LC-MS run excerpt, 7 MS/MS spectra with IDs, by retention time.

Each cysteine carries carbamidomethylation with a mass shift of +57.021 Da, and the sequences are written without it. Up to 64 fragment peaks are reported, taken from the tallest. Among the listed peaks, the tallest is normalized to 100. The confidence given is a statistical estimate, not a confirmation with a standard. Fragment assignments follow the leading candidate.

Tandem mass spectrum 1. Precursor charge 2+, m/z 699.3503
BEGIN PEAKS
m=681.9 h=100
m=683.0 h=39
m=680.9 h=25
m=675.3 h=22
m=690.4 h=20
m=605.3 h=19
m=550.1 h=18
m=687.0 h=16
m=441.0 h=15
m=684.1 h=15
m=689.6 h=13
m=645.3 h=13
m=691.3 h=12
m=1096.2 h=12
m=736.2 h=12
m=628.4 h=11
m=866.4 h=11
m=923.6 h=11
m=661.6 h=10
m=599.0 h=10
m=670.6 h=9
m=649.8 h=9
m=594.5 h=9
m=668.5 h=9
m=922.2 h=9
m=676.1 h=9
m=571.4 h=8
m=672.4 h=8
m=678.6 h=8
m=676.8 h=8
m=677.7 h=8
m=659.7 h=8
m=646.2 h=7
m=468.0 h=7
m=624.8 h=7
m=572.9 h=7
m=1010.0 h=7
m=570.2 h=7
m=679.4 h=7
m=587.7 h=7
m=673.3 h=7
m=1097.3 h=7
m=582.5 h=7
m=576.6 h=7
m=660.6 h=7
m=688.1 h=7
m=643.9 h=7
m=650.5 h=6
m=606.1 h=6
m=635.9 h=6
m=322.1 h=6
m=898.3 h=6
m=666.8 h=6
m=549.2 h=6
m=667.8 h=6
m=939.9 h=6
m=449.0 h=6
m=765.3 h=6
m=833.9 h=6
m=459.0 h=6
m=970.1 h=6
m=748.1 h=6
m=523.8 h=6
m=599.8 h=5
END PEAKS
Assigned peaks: y6+ (736.2), y10+ (1096.2), y11++ (605.3), y4-NH3+ (441.0), y8+ or b9-H2O+ (922.2), p-H2O++ (690.4), y10+ isotope (1097.3)
Top hit: TSISSGEYDLAVR
Est. probability: 90%

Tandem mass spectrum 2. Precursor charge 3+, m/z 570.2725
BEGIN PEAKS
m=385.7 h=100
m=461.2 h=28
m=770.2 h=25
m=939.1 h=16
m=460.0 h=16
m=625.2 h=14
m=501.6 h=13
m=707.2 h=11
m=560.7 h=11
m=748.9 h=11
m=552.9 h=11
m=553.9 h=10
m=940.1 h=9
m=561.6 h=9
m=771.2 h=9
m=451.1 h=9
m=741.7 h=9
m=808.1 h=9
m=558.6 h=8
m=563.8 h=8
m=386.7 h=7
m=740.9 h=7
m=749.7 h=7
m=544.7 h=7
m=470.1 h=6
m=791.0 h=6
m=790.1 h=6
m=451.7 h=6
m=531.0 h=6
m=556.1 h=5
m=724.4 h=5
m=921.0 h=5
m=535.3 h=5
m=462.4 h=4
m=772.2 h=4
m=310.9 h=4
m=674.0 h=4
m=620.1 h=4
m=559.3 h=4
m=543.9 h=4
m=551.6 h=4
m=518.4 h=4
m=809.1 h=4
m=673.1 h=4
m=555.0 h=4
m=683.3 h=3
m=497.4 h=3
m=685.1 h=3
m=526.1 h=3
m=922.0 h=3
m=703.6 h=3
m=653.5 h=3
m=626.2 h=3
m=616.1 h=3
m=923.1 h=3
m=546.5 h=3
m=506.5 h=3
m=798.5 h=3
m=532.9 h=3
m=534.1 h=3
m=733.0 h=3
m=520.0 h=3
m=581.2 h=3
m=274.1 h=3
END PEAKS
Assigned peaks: y2+ (274.1), y4+ (460.0), y7+ (673.1), y8+ (770.2), y8++ (385.7), y9++ (451.1), y10++ (501.6), b6+ (707.2), b7+ (808.1), b8+ (939.1), b12++ (625.2), b8-H2O++ (461.2), y8+ isotope (771.2), b7+ isotope (809.1), b8+ isotope (940.1)
Top hit: LFEDAMTMPGGVGEVR
Est. probability: 99%

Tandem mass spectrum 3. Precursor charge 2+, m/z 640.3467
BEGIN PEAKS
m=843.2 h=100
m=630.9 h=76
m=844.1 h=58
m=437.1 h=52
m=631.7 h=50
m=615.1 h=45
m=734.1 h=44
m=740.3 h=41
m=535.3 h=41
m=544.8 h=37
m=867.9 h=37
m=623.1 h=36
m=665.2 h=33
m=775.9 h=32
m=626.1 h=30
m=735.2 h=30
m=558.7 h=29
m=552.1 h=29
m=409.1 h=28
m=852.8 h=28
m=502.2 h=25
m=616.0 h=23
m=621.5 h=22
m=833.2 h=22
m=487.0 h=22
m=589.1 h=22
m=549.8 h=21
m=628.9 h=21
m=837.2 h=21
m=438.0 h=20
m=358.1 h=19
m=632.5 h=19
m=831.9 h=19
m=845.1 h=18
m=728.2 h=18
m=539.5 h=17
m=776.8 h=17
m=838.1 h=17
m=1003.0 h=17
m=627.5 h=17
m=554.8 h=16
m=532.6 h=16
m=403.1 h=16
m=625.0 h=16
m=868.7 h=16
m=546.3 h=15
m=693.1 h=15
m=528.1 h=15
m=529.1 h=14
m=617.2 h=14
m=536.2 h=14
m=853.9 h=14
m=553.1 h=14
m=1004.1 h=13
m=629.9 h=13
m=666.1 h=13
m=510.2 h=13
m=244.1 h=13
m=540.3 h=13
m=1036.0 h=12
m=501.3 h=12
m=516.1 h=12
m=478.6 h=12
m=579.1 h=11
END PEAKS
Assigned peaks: y2+ (244.1), y3+ (358.1), y4+ (487.0), y5+ (615.1), y6+ (728.2), y7+ (843.2), y8++ (478.6), y9++ (535.3), b4+ (437.1), b5+ (552.1), b6+ (665.2), a4+ (409.1), p-H2O++ (630.9), b4+ isotope (438.0), b5+ isotope (553.1), y5+ isotope (616.0), b6+ isotope (666.1), y7+ isotope (844.1)
Top hit: (pyro)-QVLIDLQENPK
Est. probability: 98%

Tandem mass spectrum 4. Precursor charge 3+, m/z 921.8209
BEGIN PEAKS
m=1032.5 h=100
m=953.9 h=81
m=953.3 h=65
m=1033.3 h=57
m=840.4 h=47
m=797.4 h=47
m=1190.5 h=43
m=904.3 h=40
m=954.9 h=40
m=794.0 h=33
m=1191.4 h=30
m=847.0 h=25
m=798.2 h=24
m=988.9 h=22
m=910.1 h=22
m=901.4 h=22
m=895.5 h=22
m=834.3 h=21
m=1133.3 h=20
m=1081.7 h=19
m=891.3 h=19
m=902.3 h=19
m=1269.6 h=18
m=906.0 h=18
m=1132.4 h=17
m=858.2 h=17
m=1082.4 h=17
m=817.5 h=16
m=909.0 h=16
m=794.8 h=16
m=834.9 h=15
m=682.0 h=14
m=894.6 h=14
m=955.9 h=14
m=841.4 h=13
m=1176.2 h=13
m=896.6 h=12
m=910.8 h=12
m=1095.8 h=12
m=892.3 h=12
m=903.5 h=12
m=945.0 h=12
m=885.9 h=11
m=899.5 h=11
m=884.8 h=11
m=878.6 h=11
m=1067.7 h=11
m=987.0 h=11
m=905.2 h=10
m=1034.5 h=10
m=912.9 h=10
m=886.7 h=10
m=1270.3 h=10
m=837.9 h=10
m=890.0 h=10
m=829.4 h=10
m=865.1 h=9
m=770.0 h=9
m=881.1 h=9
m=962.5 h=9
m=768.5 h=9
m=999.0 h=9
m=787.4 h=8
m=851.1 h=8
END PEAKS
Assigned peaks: y6+ (834.3), y13++ (797.4), y16++ (953.9), y18++ (1032.5), b8+ (787.4), b9-H2O+ (840.4), b9-H2O+ isotope (841.4)
Top hit: LLSGETVSAPSQPPETVVHNIVFWR
Est. probability: 90%

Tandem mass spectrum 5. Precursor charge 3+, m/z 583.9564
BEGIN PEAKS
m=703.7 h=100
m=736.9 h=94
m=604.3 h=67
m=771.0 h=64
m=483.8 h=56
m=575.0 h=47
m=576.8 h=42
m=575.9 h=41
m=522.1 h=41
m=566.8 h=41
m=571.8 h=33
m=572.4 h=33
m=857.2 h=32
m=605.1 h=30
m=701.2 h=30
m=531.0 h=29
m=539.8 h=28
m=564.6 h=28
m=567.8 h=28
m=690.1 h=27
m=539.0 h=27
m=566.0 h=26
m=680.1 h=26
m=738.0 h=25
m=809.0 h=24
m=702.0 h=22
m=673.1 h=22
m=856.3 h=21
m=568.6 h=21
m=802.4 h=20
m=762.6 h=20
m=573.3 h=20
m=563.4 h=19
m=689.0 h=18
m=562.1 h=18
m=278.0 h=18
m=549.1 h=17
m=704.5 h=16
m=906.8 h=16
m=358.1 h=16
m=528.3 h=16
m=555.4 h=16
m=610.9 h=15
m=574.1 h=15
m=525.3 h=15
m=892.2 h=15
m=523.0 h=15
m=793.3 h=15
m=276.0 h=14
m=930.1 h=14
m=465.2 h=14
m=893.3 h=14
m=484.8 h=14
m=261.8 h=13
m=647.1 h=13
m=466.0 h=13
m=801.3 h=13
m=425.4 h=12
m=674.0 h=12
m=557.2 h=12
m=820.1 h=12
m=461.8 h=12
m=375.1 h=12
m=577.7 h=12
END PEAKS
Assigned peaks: y2+ (278.0), y12++ (703.7), b7+ (801.3), b13++ (736.9), b14++ (802.4), b5-NH3+ (557.2)
Top hit: TNEQTVQEMLNLAMK
Est. probability: 99%

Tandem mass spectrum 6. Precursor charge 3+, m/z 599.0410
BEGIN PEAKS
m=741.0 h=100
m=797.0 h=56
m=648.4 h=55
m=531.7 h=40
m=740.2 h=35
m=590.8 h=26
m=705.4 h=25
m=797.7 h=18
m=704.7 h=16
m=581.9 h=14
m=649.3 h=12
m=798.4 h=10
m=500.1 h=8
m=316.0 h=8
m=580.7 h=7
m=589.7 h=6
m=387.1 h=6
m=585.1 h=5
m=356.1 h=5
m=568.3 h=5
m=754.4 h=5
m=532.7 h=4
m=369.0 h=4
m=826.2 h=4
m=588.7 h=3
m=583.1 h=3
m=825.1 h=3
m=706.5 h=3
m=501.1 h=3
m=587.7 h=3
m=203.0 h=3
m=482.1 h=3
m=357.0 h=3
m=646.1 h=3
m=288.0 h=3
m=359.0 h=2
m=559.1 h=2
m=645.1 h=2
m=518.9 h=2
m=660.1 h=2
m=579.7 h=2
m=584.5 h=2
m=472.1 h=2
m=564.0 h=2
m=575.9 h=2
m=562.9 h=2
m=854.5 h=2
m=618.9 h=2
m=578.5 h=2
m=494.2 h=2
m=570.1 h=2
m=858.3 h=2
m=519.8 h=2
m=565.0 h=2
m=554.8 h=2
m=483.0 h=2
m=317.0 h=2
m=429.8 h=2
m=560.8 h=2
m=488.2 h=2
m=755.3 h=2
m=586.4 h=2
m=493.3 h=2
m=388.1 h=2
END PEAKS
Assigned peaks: y12++ (705.4), y13++ (741.0), y14++ (797.0), y14+++ (531.7), y15++ (854.5), b2+ (203.0), b3+ (316.0), b4+ (387.1), b5+ (500.1), b15++ (825.1), b4-H2O+ (369.0), b5-H2O+ (482.1), a3+ (288.0), y5+ or y11++ (648.4), b4+ isotope (388.1), b5+ isotope (501.1)
Top hit: SDIALPVIKPLLQFLK
Est. probability: 99%

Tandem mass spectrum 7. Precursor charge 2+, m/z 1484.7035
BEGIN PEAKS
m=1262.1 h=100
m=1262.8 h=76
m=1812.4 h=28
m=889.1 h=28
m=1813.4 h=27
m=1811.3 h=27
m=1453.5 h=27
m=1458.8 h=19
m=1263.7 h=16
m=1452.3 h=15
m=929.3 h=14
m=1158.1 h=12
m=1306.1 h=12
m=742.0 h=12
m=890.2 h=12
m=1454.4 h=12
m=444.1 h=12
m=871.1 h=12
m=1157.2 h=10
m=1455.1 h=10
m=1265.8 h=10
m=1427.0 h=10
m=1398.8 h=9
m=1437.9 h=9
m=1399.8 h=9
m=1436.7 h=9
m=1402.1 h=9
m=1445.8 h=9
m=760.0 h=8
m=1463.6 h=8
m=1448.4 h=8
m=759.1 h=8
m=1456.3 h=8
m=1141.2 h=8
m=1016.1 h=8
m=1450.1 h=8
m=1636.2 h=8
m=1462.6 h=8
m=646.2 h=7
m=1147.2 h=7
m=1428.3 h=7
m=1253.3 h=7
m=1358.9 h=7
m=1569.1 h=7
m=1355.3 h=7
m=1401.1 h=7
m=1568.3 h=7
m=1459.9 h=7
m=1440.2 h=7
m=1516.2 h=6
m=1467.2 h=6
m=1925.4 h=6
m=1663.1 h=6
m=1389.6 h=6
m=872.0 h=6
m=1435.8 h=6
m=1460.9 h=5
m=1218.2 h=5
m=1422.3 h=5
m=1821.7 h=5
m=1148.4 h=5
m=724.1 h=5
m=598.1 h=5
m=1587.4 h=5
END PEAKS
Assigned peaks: y4+ (444.1), y6+ (646.2), y7+ (759.1), y9+ (929.3), y10+ (1016.1), y11+ (1147.2), y12+ (1218.2), y14+ (1452.3), y25++ (1262.1), y28++ (1398.8), b9+ (742.0), b10+ (889.1), b13+ (1157.2), b19+ (1821.7), y28-H2O++ (1389.6), b9-H2O+ (724.1), b10-H2O+ (871.1), b10-H2O+ isotope (872.0), b10+ isotope (890.2), y11+ isotope (1148.4)
Top hit: TASGEPGAAFPGNPFDFSAMSGLLSDPSIK
Est. probability: 99%

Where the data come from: Proteins were subjected to digestion with trypsin. Fragmented using CID. Low-resolution MS/MS; allow 0.5 m/z on fragment masses.